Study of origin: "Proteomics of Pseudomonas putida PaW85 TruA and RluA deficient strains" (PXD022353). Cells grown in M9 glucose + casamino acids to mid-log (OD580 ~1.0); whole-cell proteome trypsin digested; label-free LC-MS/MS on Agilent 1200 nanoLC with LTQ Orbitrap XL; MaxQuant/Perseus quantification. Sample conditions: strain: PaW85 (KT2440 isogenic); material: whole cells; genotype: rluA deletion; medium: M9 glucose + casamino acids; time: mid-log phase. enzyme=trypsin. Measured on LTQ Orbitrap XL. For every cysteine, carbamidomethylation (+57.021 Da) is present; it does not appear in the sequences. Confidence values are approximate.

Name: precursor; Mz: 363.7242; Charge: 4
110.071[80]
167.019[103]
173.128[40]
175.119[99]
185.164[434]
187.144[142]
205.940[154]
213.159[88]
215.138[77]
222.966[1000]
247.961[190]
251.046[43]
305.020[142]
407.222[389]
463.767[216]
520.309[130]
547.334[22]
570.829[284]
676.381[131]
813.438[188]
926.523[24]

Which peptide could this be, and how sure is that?
VLVTLLHEMIKR, firm, 99%

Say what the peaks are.
110.071: imm. H, 175.119: y1+, 185.164: a2+, 187.144: TL-CO internal, 213.159: b2+, 215.138: TL internal, 407.222: y6++, 463.767: y7++, 520.309: y8++, 547.334: y4+, 570.829: y9++, 676.381: y5+, 813.438: y6+, 926.523: y7+

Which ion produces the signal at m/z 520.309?
m/z 520.309 is labelled y8++, which refers to the last 8 residues (LLHEMIKR), charge 2+.

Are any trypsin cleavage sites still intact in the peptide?
1 found, after K11.

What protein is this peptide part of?
Acetyl-CoA acetyltransferase (yqeF, Q88E32), residues 358 to 369.

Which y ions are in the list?
y1, y4, y5, y6, y7, y8 and y9.